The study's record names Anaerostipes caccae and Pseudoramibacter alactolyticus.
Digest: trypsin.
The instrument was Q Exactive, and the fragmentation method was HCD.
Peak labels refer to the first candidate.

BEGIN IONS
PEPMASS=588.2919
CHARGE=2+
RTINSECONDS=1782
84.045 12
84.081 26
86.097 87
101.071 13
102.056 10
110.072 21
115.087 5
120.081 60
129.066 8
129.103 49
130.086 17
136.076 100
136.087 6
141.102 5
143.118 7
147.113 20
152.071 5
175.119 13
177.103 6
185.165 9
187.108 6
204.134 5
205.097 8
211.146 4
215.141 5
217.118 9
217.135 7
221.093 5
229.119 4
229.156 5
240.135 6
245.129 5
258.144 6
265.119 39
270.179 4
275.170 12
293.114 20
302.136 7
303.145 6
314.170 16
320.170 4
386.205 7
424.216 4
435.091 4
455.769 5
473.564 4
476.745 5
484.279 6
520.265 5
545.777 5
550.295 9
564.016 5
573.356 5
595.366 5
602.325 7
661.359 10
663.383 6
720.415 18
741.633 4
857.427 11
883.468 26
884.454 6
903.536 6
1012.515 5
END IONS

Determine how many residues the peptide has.
9 residues.

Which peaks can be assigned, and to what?
147.113  y1 +K
275.170  y2 +Q
550.295  y4 +FQ
663.383  y5 +L
720.415  y6 +G
883.468  y7 +Y
1012.515  y8 +E
293.114  b2 +YE
129.103  y1-H2O
130.086  y1-NH3
258.144  y2-NH3
386.205  y3-NH3
265.119  a2
221.093  int(YG)
84.045  E-H2O immonium
84.081  K-NH3 immonium
86.097  L/I immonium
101.071  Q immonium
102.056  E immonium
120.081  F immonium
136.076  Y immonium

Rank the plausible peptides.
YEYGLFQQK [0.99]

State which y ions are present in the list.
y1, y2, y4, y5, y6, y7 and y8.

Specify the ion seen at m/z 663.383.
m/z 663.383 = y5; the last 5 residues (LFQQK), charge 1+.

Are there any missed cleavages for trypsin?
Missed cleavages: none.